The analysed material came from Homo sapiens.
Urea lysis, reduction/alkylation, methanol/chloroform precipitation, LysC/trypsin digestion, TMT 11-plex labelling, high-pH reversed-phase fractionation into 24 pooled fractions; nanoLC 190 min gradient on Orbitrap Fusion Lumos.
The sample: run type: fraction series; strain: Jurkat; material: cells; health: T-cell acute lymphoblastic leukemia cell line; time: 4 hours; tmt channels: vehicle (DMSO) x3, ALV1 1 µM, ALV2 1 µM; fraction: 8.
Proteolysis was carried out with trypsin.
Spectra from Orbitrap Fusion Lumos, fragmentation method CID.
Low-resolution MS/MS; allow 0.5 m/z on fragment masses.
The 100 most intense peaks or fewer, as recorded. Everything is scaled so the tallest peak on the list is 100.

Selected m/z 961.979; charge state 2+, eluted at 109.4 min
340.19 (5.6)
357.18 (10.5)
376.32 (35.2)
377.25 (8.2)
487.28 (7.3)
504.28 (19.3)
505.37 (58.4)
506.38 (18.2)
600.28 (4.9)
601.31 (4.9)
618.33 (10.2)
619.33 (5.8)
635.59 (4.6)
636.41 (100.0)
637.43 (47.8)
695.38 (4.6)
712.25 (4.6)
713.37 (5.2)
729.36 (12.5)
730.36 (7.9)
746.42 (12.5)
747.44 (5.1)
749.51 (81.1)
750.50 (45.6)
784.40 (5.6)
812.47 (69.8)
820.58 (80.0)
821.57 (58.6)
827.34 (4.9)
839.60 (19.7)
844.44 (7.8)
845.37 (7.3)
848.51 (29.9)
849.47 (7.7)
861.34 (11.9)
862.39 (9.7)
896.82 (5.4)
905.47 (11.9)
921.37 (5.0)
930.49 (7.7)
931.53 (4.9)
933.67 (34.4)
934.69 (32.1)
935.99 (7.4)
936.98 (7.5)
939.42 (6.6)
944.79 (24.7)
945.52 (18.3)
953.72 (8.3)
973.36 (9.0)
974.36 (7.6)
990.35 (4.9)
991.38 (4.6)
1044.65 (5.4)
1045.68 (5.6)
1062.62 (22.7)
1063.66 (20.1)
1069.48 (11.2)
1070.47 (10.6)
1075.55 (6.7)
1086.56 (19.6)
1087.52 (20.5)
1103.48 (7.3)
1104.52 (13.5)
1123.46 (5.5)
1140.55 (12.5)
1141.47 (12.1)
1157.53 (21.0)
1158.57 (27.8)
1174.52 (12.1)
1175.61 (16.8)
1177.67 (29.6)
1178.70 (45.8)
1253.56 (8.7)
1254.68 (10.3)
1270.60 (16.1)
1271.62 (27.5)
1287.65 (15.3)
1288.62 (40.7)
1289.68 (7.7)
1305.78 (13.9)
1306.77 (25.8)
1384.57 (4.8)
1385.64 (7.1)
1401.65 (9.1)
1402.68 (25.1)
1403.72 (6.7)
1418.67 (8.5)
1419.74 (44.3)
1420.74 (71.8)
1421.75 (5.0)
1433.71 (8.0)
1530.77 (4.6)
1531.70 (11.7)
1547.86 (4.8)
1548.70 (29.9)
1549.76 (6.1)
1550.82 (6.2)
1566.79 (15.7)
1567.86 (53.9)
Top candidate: NNQFNQDELALMEK(+229.16)
Estimated probability: 99%
Formula: C79[13C]4H132N21[15N]O28S
Monoisotopic mass: 1921.9407 Da
Matched intensity: 49%
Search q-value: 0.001
Taxon: Homo sapiens
Assignments:
y1: 376.32
y2: 505.37
y3: 636.41
y4: 749.51
y5: 820.58
y6: 933.67
y7: 1062.62
y8: 1177.67
y9: 1305.78
y10: 1419.74
y11: 1566.79
b3: 357.18
b4: 504.28
b5: 618.33
b6: 746.42
b7: 861.34
b8: 990.35
b9: 1103.48
b10: 1174.52
b11: 1287.65
b12: 1418.67
b13: 1547.86
y7-18: 1044.65
y7-17: 1045.68
b3-17: 340.19
b4-17: 487.28
b5-18: 600.28
b5-17: 601.31
b6-17: 729.36
b7-17: 844.44
b8-17: 973.36
b9-17: 1086.56
b10-17: 1157.53
b11-17: 1270.60
b12-17: 1401.65
b13-17: 1530.77
a9: 1075.55
y1 isotope: 377.25
y2 isotope: 506.38
y3 isotope: 637.43
b6 isotope: 747.44
y4 isotope: 750.50